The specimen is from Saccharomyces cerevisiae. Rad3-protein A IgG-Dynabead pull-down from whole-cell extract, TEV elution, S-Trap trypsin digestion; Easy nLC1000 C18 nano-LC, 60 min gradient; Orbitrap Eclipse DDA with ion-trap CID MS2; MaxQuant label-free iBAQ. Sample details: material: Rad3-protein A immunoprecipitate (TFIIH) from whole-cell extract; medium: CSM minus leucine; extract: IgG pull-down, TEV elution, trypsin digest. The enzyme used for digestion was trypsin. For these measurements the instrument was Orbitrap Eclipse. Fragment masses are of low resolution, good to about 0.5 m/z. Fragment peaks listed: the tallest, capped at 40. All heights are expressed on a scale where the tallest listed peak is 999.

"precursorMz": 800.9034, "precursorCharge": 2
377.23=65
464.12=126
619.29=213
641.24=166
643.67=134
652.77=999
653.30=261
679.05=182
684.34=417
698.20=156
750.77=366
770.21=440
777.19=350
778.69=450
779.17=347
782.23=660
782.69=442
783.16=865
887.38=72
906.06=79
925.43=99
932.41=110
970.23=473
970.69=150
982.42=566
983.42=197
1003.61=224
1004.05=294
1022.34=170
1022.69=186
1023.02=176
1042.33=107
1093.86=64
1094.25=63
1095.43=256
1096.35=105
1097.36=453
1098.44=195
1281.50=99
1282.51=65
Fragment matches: 464.12 -> y4 | 698.20 -> y6 +SF | 925.43 -> y8 +NL | 982.42 -> y9 +G | 1095.43 -> y10 +I | 1281.50 -> y11 +W | 641.24 -> y11 2+ | 619.29 -> b5 | 983.42 -> y9 M+1 | 1096.35 -> y10 M+1 | 1282.51 -> y11 M+1
Putative peptide: YGVWIGNLSFDTTK 0.90
Molecular formula: C75H109N17O22 | Bond coverage: 6 of 13 | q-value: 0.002 | Protein's organism: Saccharomyces cerevisiae | Observed mass: 1599.792 Da